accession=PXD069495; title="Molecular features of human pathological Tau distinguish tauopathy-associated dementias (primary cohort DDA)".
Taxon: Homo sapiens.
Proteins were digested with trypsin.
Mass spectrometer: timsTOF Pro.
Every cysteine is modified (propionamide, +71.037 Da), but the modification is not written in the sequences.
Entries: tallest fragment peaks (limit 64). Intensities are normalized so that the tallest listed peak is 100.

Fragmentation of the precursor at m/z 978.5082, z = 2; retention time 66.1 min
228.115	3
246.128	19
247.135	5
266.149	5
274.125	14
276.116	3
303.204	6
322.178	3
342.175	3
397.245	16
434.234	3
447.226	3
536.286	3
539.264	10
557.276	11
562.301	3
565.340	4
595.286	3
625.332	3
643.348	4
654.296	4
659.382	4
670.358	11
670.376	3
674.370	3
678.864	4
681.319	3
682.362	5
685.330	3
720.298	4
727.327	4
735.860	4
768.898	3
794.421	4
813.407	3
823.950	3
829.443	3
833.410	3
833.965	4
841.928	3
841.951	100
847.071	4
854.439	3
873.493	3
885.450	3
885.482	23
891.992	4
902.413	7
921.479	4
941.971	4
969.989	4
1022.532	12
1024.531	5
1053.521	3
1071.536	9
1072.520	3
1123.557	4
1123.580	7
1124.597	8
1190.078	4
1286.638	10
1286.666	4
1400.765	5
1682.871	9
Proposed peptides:
1. CVPSVIYTHPEVAWVGK: 0.99
Modifications: only the fixed ones
Matched intensity: 61%
Backbone bonds with an ion: 8 of 16
Source protein: Dihydrolipoyl dehydrogenase, mitochondrial (DLD, P09622)
Location: 388-404
Species: Homo sapiens
Fragment ions: 246.128 a2, 274.125 b2, 303.204 y3, 397.245 internal-PSVI, 434.234 y8-H2O(2+), 539.264 b5-H2O, 557.276 b5, 562.301 y10(2+), 659.382 y6, 670.358 b6, 833.410 b7, 841.951 y15(2+), 885.482 y8, 969.989 parent-NH3(2+), 1022.532 y9, 1053.521 b9-H2O, 1071.536 b9, 1123.580 y10, 1286.666 y11, 1682.871 y15